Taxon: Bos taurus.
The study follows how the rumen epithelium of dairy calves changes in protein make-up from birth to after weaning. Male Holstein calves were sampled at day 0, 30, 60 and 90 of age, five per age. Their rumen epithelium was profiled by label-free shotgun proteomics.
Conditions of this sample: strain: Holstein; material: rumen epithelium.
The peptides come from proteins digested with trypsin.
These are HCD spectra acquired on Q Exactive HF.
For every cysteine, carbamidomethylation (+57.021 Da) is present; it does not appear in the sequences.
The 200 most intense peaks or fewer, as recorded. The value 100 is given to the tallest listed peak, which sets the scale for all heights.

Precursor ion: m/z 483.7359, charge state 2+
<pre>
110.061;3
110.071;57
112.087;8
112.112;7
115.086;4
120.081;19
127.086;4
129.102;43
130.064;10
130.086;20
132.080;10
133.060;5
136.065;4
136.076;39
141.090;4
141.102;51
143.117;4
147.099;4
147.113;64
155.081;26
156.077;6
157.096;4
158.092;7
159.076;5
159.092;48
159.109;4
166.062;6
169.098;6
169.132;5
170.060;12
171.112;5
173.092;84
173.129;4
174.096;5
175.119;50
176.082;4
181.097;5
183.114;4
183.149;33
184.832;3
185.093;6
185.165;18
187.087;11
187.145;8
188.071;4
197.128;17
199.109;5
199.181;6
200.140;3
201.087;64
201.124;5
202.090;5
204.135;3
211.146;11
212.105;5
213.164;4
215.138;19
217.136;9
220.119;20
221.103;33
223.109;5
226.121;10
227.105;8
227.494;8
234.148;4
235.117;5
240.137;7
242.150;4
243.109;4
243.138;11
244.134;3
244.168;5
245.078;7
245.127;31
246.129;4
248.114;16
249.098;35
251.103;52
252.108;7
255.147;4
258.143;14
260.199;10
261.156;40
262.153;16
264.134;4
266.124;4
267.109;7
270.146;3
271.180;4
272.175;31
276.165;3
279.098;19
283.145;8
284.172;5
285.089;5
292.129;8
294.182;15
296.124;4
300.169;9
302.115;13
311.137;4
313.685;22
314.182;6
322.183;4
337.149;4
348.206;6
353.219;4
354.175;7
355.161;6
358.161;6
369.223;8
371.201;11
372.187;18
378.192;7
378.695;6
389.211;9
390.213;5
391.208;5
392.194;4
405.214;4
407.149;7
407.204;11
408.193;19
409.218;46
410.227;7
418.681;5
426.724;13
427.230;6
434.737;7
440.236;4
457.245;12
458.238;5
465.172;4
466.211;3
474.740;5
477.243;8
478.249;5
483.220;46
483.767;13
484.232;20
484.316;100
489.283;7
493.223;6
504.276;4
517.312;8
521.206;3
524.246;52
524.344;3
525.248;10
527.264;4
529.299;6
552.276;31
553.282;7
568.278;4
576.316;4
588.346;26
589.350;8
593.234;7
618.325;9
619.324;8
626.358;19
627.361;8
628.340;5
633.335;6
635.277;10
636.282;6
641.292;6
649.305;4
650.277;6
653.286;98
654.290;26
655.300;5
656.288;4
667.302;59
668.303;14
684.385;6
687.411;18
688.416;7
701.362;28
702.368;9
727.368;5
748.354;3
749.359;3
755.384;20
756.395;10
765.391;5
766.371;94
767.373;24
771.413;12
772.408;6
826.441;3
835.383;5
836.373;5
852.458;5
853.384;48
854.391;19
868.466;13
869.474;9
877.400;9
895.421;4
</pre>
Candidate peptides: {"AEIEDFSR": "highly likely, 90%"}
Calculated monoisotopic mass: 965.4454 Da; Bonds covered: 7 of 7; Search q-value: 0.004; Measured neutral mass: 965.457 Da; Residues whose order the peaks leave open: none
Labelled peaks: imm R-NH3 at 112.087, imm F at 120.081, y1-NH3 at 158.092, a2 at 173.092, a2 M+1 at 174.096, y1 at 175.119, b2 at 201.087, b2 M+1 at 202.090, y2-NH3 at 245.127, y2-NH3 M+1 at 246.129, y2 at 262.153, int. IED at 358.161, y3-H2O at 391.208, y3-NH3 at 392.194, y3 at 409.218, y4 at 524.246, y4 M+1 at 525.248, y5-H2O at 635.277, y5-H2O M+1 at 636.282, y5 at 653.286, y5 M+1 at 654.290, y5 M+2 at 655.300, y6 at 766.371, y6 M+1 at 767.373, y7-H2O at 877.400, y7 at 895.421
Looks chimeric with: IWDYQNK, 2+, precursor 483.74. Ions: y1 at 147.113, y2 at 261.156, b2 at 300.169, y3 at 389.211, y4 at 552.276, y5 at 667.302, y6 at 853.384